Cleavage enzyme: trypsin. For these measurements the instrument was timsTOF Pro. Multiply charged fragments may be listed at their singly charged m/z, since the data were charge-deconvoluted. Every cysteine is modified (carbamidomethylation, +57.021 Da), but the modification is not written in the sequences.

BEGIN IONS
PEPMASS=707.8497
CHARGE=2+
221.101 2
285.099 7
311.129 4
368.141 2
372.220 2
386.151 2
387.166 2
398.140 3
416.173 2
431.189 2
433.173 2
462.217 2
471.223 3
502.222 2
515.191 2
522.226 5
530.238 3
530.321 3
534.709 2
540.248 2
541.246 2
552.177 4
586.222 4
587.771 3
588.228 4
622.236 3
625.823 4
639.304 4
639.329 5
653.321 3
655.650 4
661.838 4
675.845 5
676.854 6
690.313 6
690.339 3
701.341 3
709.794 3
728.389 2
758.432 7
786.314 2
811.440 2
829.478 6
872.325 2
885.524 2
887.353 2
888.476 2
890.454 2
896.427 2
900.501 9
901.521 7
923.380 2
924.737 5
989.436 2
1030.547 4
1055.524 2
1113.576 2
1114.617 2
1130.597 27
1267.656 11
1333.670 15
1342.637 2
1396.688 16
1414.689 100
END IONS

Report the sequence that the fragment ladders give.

With m/z 707.8497 and charge 2+, the precursor has a neutral mass of 1413.685 Da.

Starting from water plus a proton (19.018), the y series reads from the C-terminus:
y? 530.321: +511.303 = unidentified residues
y? 758.432: +228.111 = a gap that could be D + L/I, or E + V, or M + P
y? 829.478: +71.046 = A
y? 900.501: +71.023 = A
y? 1130.597: +230.096 = a gap that could be E + T, or M + V
y? 1267.656: +137.059 = H
Interval from the last y ion to the full peptide (MH+): 147.04 = M(+15.99)

b ions: N-terminus first, starting mass one proton (1.007):
b2 285.099: +284.092 = a gap that could be H + M(+15.99)
b3 386.151: +101.052 = T
b4 515.191: +129.040 = E
b5 586.222: +71.031 = A
b7 786.314: +200.092 = a gap that could be A + E

Across the two ladders, b 786.314 to the complement of y 758.432: 129.05 = E
Across the two ladders, b 786.314 to the complement of y 530.321: 99.06 = V

These steps get as far as M(+15.99)HTEAAEV<gap 511.303>, leaving the gaps open.

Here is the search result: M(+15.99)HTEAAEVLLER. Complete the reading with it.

Gap 511.303 -> LLER (511.312)
Whole peptide: calculated 1413.692 Da, measured 1413.685.

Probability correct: 0.99
Labelled peaks: 221.101 [b2-CH4SO], 285.099 [b2], 368.141 [b3-H2O], 386.151 [b3], 515.191 [b4], 522.226 [b5-CH4SO], 530.321 [y4], 586.222 [b5], 625.823 [y11-NH3^2], 675.845 [prec-CH4SO^2], 758.432 [y6], 786.314 [b7], 829.478 [y7], 900.501 [y8], 1113.576 [y10-NH3], 1130.597 [y10], 1267.656 [y11], 1414.689 [prec]